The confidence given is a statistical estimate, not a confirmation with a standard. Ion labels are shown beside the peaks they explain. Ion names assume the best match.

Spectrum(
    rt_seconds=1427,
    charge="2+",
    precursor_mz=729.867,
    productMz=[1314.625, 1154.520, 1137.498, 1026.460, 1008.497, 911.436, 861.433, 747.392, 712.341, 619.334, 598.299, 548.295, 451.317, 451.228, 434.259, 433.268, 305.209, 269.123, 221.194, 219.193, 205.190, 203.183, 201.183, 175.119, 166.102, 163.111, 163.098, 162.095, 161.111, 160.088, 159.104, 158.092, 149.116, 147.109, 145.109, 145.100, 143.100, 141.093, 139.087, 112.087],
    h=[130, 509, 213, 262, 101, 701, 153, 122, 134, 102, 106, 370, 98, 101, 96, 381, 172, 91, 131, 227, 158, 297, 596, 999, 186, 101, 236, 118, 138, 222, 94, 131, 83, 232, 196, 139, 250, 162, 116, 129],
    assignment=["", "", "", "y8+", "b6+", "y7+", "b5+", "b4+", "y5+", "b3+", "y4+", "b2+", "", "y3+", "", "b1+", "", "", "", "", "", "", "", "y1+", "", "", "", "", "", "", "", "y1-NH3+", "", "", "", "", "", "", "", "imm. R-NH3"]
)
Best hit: [iTRAQ8plex]-QDAQNFFER 99%
Formula: C57[13C]7H95N18[15N]O20 | Calculated mass: 1457.7206 Da | Explained intensity: 43% | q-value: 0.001 | Organism: Microcystis aeruginosa

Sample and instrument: Species: Microcystis aeruginosa. Recorded for this sample: strain: FACHB-905; material: cells; medium: BG-11 with varied phosphorus; time: 7 days; mixed conditions: phosphorus 5.4 mg/L (2 replicates), 0.054 mg/L (3 replicates), 0 mg/L (3 replicates); fraction: SCX fraction 6. Peptides were generated by digestion with trypsin. The fragmentation method was HCD, and the measurements were made on Q Exactive HF.